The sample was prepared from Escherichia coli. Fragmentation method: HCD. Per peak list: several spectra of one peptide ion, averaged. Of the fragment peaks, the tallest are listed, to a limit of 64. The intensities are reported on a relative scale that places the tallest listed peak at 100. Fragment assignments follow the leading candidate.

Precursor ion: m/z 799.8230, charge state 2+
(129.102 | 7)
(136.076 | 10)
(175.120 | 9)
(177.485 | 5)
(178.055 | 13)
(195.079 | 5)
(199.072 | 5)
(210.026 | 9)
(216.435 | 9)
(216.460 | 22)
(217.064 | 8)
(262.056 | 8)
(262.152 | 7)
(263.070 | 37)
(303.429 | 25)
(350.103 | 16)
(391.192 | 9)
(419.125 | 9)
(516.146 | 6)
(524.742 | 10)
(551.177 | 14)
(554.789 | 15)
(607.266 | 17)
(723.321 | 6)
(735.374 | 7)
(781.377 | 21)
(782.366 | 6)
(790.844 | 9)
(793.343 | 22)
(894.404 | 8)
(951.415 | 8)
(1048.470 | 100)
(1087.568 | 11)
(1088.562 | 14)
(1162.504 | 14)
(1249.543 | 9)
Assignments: 175.120 [y1], 262.152 [y2], 391.192 [y3], 607.266 [y5], 793.343 [y6], 894.404 [y7], 951.415 [y8], 1048.470 [y9], 524.742 [y9 2+], 1162.504 [y10], 1249.543 [y11], 263.070 [b2], 350.103 [b3], 551.177 [b5], 199.072 [b2-CH4SO], 419.125 [b4-H2O]
Interpretation: M(+15.99)DSSNPGTWTDESR
ID confidence: 0.99
Modifications: oxidation on M1
Chemical formula: C63H95N19O28S
Matched intensity: 58%
Bonds covered: 11 of 13
Protein's organism: Escherichia coli